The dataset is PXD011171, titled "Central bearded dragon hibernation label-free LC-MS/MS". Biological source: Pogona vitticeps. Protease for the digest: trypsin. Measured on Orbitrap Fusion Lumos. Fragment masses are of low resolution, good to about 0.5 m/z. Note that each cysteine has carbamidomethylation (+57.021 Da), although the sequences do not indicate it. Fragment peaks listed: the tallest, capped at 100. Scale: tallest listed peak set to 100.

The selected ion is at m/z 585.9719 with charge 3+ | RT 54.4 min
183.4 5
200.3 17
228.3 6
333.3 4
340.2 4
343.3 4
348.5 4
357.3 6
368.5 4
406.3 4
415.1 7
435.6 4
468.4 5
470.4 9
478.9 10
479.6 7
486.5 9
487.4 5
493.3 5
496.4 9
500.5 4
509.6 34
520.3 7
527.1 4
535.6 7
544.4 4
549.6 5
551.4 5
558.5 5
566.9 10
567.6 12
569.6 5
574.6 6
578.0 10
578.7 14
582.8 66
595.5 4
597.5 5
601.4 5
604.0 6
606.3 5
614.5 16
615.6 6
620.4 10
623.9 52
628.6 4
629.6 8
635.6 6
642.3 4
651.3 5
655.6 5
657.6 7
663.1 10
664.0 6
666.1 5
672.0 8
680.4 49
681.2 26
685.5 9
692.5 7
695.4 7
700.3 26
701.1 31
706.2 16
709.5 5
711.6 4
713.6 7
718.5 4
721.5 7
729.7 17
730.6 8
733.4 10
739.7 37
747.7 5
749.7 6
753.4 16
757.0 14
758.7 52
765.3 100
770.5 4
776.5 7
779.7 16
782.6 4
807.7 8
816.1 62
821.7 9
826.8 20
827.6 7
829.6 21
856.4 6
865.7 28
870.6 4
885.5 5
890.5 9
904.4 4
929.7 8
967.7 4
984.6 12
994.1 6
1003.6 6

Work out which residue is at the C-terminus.
Arginine (R)

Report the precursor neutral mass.
In daltons, 1754.894, from (m/z − 1.00728) × 3.

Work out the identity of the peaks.
765.3 (y12^2), 700.3 (y11^2), 753.4 (y6), 614.5 (b5), 496.4 (y4), 821.7 (y13^2), 890.5 (b7), 1003.6 (b8), 615.6 (b5+i)

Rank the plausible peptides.
1. NIETRYLLQEYSAR 85%
2. NIETRYLLEQYSAR 5%

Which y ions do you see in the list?
y4, y6, y11, y12 and y13.

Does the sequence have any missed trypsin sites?
Cleavage did not occur after R5; the total is 1.